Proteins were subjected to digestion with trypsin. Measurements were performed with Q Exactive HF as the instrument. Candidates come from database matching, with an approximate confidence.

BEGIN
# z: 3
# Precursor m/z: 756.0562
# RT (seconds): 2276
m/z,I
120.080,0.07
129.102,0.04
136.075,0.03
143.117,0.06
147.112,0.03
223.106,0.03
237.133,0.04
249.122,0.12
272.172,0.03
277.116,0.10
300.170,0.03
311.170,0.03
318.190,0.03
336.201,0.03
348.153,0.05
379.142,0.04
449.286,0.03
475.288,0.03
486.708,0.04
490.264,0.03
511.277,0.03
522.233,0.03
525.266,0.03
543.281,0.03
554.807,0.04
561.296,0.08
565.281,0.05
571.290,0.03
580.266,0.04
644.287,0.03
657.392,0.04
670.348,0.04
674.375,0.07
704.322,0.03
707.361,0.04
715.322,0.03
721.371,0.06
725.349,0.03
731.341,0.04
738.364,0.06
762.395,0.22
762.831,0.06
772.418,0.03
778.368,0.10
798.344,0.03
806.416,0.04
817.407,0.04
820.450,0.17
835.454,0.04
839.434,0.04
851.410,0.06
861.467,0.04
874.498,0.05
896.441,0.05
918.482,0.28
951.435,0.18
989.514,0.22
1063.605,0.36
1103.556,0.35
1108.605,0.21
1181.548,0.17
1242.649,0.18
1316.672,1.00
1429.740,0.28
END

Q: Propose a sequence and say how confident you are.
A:
1) FEAAGITFIGGVNAGVSAEEAKK 99%

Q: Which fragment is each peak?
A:
* 1316.672 = y14
* 1103.556 = y11
* 1429.740 = y15
* 918.482 = y9
* 762.395 = y7
* 989.514 = y10
* 249.122 = a2
* 277.116 = b2
* 120.080 = imm. F
* 348.153 = b3
* 861.467 = y8
* 839.434 = y17++
* 129.102 = y1-H2O
* 571.290 = b6-H2O
* 543.281 = y11-H2O++
* 147.112 = y1
* 475.288 = y4

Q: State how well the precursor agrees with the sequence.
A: Computed m/z 756.0620, giving -7.6 ppm error.

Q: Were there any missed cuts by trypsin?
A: The peptide has 1, after K22.

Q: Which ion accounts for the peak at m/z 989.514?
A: The m/z 989.514 peak is y10, meaning the last 10 residues (AGVSAEEAKK), charge 1+.

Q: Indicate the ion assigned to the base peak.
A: The ion at m/z 1316.672 is y14, corresponding to the last 14 residues (GGVNAGVSAEEAKK), charge 1+.